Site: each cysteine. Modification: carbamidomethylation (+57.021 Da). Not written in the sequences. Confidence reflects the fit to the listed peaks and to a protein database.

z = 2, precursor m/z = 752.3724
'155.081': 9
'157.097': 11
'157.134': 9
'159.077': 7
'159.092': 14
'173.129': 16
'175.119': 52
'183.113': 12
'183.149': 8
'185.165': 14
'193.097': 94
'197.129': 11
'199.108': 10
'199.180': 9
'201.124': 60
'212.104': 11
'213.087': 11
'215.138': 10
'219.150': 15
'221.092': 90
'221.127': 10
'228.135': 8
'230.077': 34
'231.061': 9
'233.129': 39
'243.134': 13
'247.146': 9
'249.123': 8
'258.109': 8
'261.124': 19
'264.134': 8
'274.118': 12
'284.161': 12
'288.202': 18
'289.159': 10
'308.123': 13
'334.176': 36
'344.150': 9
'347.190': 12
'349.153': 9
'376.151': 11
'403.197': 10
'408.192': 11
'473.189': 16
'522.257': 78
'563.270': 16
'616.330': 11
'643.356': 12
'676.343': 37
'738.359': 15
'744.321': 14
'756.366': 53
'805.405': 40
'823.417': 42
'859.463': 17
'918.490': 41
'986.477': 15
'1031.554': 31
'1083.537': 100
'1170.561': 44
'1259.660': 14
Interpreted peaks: 175.119 is y1 +R; 288.202 is y2 +L; 805.405 is y7; 918.490 is y8 +I; 231.061 is b2 +DD; 473.189 is b4 +LE
Top candidate: DDLEIISISDDLR (confidence 90%)
PTMs: none
Formula: C63H106N16O26
Calculated monoisotopic mass: 1502.7464 Da
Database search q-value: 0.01
Residues the ladder does not order: L3-E4, S7-D11

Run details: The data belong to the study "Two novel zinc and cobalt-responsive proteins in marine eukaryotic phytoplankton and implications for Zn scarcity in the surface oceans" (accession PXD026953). Sample details: organism: Thalassiosira pseudonana; strain: CCMP1335; material: whole cells; treatment: cobalt added (no zinc); time: log phase; medium: EDTA-buffered trace metal seawater medium. Digested with trypsin. The measurements were made on Q Exactive.